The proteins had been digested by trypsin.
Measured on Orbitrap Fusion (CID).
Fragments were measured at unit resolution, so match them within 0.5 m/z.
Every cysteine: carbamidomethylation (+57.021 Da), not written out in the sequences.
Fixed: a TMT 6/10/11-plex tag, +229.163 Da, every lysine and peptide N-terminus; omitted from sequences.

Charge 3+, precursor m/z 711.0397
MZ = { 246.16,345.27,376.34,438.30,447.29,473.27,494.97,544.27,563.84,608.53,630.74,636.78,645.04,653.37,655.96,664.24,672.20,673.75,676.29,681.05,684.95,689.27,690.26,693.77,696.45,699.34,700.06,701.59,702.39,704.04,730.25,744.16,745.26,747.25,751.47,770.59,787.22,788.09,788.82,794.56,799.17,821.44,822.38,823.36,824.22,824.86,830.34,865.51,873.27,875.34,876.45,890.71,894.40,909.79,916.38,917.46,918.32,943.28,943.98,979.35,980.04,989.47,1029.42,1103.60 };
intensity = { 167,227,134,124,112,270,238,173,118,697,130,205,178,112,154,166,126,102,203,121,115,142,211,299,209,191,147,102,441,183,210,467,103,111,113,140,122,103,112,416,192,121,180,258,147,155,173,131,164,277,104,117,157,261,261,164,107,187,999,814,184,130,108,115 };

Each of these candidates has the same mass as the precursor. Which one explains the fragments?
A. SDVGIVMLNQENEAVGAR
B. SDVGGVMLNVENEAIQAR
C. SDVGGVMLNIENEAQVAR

Selected: C, SDVGGVMLNIENEAQVAR. Ion matches (b and y): 4 for A, 5 for B and 11 for C.

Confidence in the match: almost certain
Assigned peaks:
- b16++, 943.98
- b17++, 979.35
- b10++, 608.53
- y13++ or b6, 744.16
- b13++, 794.56
- b7, 875.34
- y4, 473.27
- y8, 916.38
- y3, 345.27
- y5, 544.27
- y2, 246.16
- y8 isotope, 917.46
- y7, 787.22
- y9, 1029.42
- b7 isotope, 876.45